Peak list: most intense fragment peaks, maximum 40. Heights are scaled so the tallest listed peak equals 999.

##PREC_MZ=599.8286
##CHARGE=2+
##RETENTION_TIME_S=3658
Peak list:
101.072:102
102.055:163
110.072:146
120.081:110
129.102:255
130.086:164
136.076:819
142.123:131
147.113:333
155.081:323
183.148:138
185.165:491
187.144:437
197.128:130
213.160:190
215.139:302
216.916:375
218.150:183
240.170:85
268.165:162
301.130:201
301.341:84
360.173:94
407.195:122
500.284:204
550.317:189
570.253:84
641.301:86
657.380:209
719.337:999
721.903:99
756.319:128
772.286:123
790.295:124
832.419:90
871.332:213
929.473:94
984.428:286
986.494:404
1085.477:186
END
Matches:
1) VLGPLPSEQMK - confident
Intensity explained: 39%
Cleavages seen: 5 of 10
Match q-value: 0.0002
From protein: Cyclin-dependent kinase-like 5 (Cdkl5, Q3UTQ8)
Species: Mus musculus
Fragment assignments: 719.337 y6; 185.165 a2; 986.494 y9; 147.113 y1; 129.102 y1-H2O; 213.160 b2; 130.086 y1-NH3; 102.055 Imm-E; 268.165 int. LGP; 101.072 Imm-Q; 929.473 y8; 360.173 y6(2+); 832.419 y7

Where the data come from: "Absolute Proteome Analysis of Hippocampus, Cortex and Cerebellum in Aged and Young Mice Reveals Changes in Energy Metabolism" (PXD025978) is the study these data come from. The analysed material came from Mus musculus. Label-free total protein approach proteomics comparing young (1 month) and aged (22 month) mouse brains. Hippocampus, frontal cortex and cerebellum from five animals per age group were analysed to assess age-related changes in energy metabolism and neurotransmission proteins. Sample conditions: strain: C57BL/10J; extract: SDS lysate, MED FASP LysC and trypsin digest. Cleaved with trypsin. Mass spectrometer Q Exactive HF, fragmentation HCD.